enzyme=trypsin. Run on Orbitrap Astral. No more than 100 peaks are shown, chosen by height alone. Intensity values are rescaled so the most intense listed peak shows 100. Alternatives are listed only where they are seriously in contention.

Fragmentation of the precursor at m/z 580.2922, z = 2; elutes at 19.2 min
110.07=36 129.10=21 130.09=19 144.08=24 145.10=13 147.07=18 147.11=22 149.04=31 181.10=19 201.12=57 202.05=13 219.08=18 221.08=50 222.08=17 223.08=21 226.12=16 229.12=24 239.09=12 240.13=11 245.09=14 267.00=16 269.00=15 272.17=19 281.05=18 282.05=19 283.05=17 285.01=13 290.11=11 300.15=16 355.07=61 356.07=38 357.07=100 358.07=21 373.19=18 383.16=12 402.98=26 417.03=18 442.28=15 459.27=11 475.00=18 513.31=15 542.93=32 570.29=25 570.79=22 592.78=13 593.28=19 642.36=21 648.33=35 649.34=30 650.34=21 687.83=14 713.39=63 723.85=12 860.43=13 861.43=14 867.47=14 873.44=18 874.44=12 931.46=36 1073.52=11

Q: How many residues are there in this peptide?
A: Peptide length = 11 residues.

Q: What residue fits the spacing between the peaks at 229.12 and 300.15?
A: It works out to 71.03, which fits alanine (A) (residue mass 71.04).

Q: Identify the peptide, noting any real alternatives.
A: DIAM(ox)AEAGIPR 99%

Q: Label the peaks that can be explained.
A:
ion	m/z
a2	201.12
b2	229.12
y2	272.17
int AM(ox)A	290.11
b3	300.15
y4	442.28
y5	513.31
y6	642.36
y7	713.39
y8	860.43
y8 iso1	861.43
y9-CH4SO	867.47
y9	931.46

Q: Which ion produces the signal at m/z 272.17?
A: Assignment for m/z 272.17: y2, i.e. the last 2 residues (PR), charge 1+.

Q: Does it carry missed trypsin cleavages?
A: No site was missed.

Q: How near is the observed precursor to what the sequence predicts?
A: Calculated m/z 580.2924 implies an error of -0.4 ppm.